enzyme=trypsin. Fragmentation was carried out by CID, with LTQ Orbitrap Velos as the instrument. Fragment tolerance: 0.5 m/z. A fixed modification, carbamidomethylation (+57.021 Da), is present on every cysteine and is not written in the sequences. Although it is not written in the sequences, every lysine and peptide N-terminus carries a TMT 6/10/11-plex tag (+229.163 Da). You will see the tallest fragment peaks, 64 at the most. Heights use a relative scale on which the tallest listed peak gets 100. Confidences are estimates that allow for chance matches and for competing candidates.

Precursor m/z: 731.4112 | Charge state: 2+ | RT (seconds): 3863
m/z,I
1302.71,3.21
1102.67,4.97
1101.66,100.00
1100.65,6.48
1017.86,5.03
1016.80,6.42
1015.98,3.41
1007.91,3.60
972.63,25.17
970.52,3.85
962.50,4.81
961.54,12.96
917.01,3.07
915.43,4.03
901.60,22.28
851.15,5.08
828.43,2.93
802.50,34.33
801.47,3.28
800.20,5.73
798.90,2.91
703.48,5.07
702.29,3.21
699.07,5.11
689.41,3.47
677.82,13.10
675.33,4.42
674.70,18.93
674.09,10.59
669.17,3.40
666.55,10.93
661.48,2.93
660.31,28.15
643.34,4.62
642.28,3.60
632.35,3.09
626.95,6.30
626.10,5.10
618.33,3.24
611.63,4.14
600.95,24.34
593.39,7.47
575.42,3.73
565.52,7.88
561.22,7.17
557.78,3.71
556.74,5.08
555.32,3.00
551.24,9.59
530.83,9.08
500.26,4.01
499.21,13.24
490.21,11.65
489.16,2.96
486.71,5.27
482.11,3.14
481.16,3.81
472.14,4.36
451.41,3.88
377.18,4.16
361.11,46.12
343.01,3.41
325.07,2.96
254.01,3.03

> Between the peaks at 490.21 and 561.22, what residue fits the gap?
The difference is 71.01, which corresponds to alanine (A), residue mass 71.04.

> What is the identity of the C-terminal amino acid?
Alanine, symbol A.

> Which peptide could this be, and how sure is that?
VVFAGVVAEPSSA 0.99

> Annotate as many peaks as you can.
1101.66 is b9, 361.11 is y4, 802.50 is b6, 660.31 is y7, 972.63 is b8, 901.60 is b7, 490.21 is y5, 561.22 is y6, 703.48 is b5, 1102.67 is b9 isotope, 472.14 is y5-H2O, 575.42 is b3, 642.28 is y7-H2O, 618.33 is a4, 661.48 is y7 isotope

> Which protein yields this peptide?
Serpin domain-containing protein (PCAL00307_LOCUS3311, A0A7S4E3B0), residues 407 to 419 (shared; other genes: 1).